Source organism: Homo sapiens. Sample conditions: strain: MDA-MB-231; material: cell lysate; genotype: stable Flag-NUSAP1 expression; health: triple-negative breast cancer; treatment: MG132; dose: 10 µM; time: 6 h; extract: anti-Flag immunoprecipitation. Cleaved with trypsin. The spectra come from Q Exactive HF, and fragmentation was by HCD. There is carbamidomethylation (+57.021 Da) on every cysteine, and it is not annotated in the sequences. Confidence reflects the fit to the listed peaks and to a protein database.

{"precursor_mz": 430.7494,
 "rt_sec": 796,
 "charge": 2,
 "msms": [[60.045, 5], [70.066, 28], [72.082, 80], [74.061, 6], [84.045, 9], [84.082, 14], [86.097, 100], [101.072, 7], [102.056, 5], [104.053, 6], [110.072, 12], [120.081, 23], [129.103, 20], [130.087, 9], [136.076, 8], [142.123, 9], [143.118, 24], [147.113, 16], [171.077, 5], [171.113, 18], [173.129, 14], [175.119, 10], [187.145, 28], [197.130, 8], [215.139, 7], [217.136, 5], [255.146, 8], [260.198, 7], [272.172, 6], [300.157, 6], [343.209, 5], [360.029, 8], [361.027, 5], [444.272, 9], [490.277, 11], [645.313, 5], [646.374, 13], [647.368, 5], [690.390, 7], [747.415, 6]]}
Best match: VAAVEMLK (65%); else LTGVFAPR (15%); else another sequence or form (20%)
Another sequence also explains some of the peaks.
Precursor neutral mass: 859.484 Da
Annotation (top candidate): 147.113 y1; 260.198 y2; 690.390 y6; 171.113 b2; 129.103 y1-H2O; 130.087 y1-NH3; 143.118 a2; 300.157 internal AVE; 72.082 imm. V; 84.045 imm. E-H2O; 84.082 imm. K-NH3; 86.097 imm. L/I; 102.056 imm. E; 104.053 imm. M